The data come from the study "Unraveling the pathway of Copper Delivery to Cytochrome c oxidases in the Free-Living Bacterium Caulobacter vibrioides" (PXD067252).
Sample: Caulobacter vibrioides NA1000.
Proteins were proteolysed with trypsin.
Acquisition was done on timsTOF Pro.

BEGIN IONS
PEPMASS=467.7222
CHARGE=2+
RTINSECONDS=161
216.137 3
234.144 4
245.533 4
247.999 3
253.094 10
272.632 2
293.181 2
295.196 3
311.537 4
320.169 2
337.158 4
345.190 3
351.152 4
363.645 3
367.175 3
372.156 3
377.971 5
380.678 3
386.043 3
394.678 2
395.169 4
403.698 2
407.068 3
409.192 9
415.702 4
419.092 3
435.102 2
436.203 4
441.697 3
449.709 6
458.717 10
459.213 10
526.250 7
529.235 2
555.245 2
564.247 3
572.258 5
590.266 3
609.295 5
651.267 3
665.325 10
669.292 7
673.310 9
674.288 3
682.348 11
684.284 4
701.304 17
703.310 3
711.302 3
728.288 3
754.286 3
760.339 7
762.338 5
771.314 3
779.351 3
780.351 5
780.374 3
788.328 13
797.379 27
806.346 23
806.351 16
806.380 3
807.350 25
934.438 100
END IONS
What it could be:
  HDRYESK (99%)
Modifications: none
Chemical formula: C39H59N13O14
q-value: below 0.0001
Source protein: TonB-dependent receptor (CCNA_00028, A0A0H3C5S7)
Residues the ladder does not order: none
Peak identities:
216.137 → y2-H2O
234.144 → y2
253.094 → b2
351.152 → b5++
409.192 → b3
458.717 → precursor-H2O++
459.213 → precursor-NH3++
526.250 → y4
572.258 → b4
665.325 → y5-NH3
682.348 → y5
684.284 → b5-NH3
701.304 → b5
760.339 → a6
771.314 → b6-NH3
780.351 → y6-NH3
788.328 → b6
797.379 → y6
934.438 → precursor